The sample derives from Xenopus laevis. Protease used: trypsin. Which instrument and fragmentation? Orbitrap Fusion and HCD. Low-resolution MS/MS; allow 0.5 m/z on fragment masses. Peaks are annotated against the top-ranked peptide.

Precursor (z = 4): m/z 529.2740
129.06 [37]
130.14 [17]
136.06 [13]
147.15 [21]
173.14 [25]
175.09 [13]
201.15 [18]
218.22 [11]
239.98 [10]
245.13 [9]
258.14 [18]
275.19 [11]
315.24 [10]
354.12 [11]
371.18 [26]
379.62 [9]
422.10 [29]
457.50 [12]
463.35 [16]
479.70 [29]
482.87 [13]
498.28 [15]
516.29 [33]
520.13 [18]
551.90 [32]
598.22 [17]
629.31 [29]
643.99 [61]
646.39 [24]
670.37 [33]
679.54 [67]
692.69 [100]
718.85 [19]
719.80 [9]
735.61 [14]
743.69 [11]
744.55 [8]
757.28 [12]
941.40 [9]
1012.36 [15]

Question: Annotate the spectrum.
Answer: y1 (147.15), y2 (275.19), y10++ (551.90), y12++ (643.99), y13++ (679.54), y14++ (743.69), b2 (258.14), b5 (629.31), b5++ (315.24), b6 (757.28), y1-H2O (129.06), y13-H2O++ (670.37), y9++ or b4 (516.29)

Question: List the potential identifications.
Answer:
* KEEELQAALARAEEEAAQK, probability 99%

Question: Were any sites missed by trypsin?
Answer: Yes, 2; the enzyme did not cut after K1 and R11.

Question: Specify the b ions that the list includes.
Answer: b2, b5 and b6.

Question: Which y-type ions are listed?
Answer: y1, y2, y10, y12, y13 and y14.

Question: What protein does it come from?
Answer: Myosin-9 (myh9.L, O93522), residues 1081 to 1099 (shared; other genes: 1).